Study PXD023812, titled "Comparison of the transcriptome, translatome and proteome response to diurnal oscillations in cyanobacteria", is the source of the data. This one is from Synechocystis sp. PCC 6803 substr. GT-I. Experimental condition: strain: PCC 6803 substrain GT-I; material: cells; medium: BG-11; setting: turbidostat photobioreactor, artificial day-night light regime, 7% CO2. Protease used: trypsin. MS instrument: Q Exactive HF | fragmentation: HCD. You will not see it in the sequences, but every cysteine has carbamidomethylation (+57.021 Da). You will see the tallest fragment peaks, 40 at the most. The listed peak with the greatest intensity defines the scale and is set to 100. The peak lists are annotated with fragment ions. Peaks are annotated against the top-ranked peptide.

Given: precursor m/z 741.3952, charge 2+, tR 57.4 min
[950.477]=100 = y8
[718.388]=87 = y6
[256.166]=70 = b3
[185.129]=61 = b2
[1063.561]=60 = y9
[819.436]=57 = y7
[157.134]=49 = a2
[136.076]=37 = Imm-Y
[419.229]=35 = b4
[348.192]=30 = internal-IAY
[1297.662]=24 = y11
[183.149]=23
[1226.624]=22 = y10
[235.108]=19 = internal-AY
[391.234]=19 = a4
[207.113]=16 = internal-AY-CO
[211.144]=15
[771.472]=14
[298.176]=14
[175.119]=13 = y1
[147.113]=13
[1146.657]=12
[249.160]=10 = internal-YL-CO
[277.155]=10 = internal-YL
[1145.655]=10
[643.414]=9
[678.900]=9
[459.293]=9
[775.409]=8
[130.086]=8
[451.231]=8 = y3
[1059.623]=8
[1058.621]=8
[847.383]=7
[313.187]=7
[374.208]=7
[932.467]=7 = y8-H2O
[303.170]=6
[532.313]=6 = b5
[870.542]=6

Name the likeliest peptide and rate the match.
AIAYLMTPGIFER (high)
Looks chimeric with: ETYNSLGVPISSTVQAIQAIK, charge 3, m/z 740.40; its peaks: 147.11 y1, 459.29 y4, 643.41 y6, 771.47 y7, 870.54 y8, 1058.62 y10, 1145.66 y11